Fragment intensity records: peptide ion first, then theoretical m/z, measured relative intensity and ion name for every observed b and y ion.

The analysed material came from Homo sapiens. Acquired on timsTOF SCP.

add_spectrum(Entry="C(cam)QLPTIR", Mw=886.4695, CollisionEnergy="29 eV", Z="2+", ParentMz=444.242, peakList=[(288.203,1350,"y2"),(289.096,1350,"b2"),(402.181,1388,"b3"),(486.303,10000,"y4"),(599.388,2700,"y5"),(727.446,2605,"y6")])

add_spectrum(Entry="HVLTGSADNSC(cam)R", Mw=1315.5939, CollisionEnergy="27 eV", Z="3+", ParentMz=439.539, peakList=[(335.150,5259,"y2"),(350.219,3855,"b3"),(405.164,3855,"y7++"),(422.182,10000,"y3"),(451.266,4062,"b4"),(508.288,2708,"b5"),(536.225,4792,"y4"),(595.320,2864,"b6"),(651.252,5625,"y5"),(722.289,2291,"y6"),(809.321,3438,"y7")])

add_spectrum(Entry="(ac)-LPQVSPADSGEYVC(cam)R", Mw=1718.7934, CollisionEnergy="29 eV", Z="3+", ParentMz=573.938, peakList=[(299.144,3093,"y4++"),(335.150,4485,"y2"),(392.176,1495,"y6++"),(434.218,7886,"y3"),(480.282,3918,"b4"),(577.251,1753,"y10++"),(597.281,10000,"y4"),(664.366,3247,"b6"),(726.324,5723,"y5"),(735.404,6753,"b7"),(783.345,5723,"y6"),(850.430,9277,"b8"),(870.377,6650,"y7"),(937.463,3247,"b9"),(985.404,2937,"y8"),(1056.442,2732,"y9"),(1123.527,3196,"b11")])

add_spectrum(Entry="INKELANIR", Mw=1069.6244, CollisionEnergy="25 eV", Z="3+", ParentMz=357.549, peakList=[(288.203,3008,"y2"),(356.229,2098,"b3"),(402.246,3391,"y3"),(473.283,3567,"y4"),(485.272,1748,"b4"),(586.367,4021,"y5"),(598.356,839,"b5"),(715.410,10000,"y6"),(843.505,1888,"y7")])

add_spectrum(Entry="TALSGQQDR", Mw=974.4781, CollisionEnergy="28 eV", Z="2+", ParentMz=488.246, peakList=[(373.208,2563,"b4"),(418.204,3823,"y3"),(430.230,5166,"b5"),(603.284,4329,"y5"),(686.347,3066,"b7"),(690.317,10000,"y6"),(803.401,7690,"y7")])

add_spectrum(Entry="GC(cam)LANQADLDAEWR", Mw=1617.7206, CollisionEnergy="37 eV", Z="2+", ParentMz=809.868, peakList=[(331.143,9204,"b3"),(361.198,9204,"y2"),(402.181,10000,"b4"),(490.241,5454,"y3"),(644.282,6362,"b6"),(676.305,4319,"y5"),(904.416,9316,"y7"),(975.453,3296,"y8"),(1058.457,6704,"b10"),(1103.512,3408,"y9"),(1288.592,4092,"y11")])

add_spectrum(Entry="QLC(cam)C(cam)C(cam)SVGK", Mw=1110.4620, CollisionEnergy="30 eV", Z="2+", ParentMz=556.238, peakList=[(204.134,7578,"y2"),(303.203,7051,"y3"),(390.235,2947,"y4"),(550.265,10000,"y5"),(710.296,6313,"y6"),(870.327,7368,"y7"),(965.364,3369,"b8"),(983.411,3684,"y8")])

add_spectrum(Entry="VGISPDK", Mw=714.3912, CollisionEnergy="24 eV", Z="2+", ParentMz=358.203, peakList=[(262.140,6514,"y2"),(359.193,5723,"y3"),(446.225,5591,"y4"),(454.266,3882,"b5"),(559.309,1514,"y5"),(616.330,10000,"y6")])

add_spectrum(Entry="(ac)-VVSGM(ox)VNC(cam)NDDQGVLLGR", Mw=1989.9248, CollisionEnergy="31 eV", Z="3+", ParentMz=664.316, peakList=[(232.140,3782,"y2"),(345.224,7910,"y3"),(371.732,4329,"y7++"),(429.246,6470,"y8++"),(458.309,10000,"y4"),(486.759,5122,"y9++"),(557.377,4578,"y5"),(614.398,9253,"y6"),(742.457,2289,"y7"),(972.511,3284,"y9")])

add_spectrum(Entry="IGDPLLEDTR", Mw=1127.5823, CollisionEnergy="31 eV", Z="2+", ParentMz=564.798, peakList=[(276.167,3982,"y2"),(286.140,7524,"b3"),(383.193,10000,"b4"),(496.277,6904,"b5"),(520.236,9912,"y4"),(609.361,4248,"b6"),(633.320,6108,"y5"),(746.404,7256,"y6"),(843.457,7256,"y7"),(853.430,4248,"b8"),(958.484,4424,"y8"),(1015.505,5488,"y9")])

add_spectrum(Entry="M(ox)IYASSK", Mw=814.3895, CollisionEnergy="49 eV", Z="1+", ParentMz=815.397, peakList=[(234.145,9546,"y2"),(261.127,9204,"b2"),(321.177,5796,"y3"),(392.214,5684,"y4"),(424.190,10000,"b3"),(495.227,6704,"b4"),(555.277,7954,"y5"),(582.259,7842,"b5"),(669.291,7388,"b6")])

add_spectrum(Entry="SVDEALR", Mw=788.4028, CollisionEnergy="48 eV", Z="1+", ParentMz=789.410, peakList=[(302.135,9346,"b3"),(359.240,10000,"y3"),(431.177,9131,"b4"),(488.283,8042,"y4"),(502.214,6411,"b5"),(603.310,3262,"y5"),(702.378,7935,"y6")])

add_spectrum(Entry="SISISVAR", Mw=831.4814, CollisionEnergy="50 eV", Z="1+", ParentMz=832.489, peakList=[(246.156,6113,"y2"),(288.155,3503,"b3"),(345.224,3440,"y3"),(401.239,7134,"b4"),(432.257,4905,"y4"),(488.271,8916,"b5"),(545.341,5225,"y5"),(587.340,10000,"b6"),(632.373,7578,"y6")])